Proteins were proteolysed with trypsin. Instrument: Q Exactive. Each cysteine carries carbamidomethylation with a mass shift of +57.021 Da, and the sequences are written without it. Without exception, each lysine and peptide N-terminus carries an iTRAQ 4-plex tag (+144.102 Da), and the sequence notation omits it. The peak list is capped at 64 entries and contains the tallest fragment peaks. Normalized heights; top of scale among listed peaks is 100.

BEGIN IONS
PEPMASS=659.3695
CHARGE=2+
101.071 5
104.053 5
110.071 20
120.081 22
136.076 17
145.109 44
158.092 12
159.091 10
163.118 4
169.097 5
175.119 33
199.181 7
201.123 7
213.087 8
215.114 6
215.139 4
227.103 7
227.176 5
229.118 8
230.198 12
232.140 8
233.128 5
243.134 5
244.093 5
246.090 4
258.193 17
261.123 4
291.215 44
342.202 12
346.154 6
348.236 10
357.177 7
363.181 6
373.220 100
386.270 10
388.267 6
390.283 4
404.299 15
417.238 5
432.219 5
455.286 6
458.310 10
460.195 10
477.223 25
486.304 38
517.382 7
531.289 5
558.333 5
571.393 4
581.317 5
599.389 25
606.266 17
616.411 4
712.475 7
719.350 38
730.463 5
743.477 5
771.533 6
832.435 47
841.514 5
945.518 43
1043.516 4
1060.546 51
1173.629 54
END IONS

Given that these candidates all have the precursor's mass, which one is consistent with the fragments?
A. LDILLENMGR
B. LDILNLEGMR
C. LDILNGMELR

Chosen: A (LDILLENMGR).

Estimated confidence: 99%
Peak annotations: 104.053 Imm-M | 145.109 whole tag | 158.092 y1-NH3 | 175.119 y1 | 199.181 internal IL-CO | 201.123 internal DI-CO | 215.114 y2-NH3 | 215.139 internal LE-CO | 227.176 internal IL | 229.118 internal DI | 230.198 a1 | 232.140 y2 | 243.134 internal LE | 244.093 internal EN | 246.090 internal NM | 258.193 b1 | 342.202 internal DIL | 346.154 y3-NH3 | 357.177 internal LEN | 363.181 y3 | 373.220 b2 | 455.286 internal DILL | 458.310 a3 | 460.195 y4-NH3 | 477.223 y4 | 486.304 b3 | 571.393 a4 | 599.389 b4 | 606.266 y5 | 712.475 b5 | 719.350 y6 | 832.435 y7 | 841.514 b6 | 945.518 y8 | 1043.516 y9-NH3 | 1060.546 y9